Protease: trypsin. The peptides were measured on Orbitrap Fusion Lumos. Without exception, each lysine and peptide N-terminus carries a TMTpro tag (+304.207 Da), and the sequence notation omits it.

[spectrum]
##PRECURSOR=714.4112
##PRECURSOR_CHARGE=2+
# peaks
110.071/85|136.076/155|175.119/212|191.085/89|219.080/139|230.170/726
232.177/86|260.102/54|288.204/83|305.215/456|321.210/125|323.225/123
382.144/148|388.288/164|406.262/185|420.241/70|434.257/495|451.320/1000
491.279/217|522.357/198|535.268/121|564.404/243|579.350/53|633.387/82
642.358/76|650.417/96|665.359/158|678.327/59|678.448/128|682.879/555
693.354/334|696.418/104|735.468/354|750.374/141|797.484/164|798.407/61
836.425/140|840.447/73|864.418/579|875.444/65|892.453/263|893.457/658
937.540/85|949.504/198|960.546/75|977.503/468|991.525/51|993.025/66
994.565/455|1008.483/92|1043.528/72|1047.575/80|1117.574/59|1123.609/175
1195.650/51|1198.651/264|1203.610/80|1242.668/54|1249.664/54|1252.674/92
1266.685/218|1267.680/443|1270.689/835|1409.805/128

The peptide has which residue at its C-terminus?
Lysine, K.

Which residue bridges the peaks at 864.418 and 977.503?
The gap is 113.085, which matches leucine or isoleucine (L/I), residue mass 113.084.

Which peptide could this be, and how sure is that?
EGW(ox)GNLK
Confidence: probable, 90%

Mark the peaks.
305.22 -> tag ion, 406.26 -> a1, 434.26 -> b1, 451.32 -> y1, 491.28 -> b2, 564.40 -> y2, 665.36 -> a3, 678.45 -> y3, 693.35 -> b3, 735.47 -> y4, 750.37 -> b4, 836.43 -> a5, 864.42 -> b5, 937.54 -> y5, 949.50 -> a6, 977.50 -> b6, 994.57 -> y6

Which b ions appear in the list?
b1, b2, b3, b4, b5 and b6.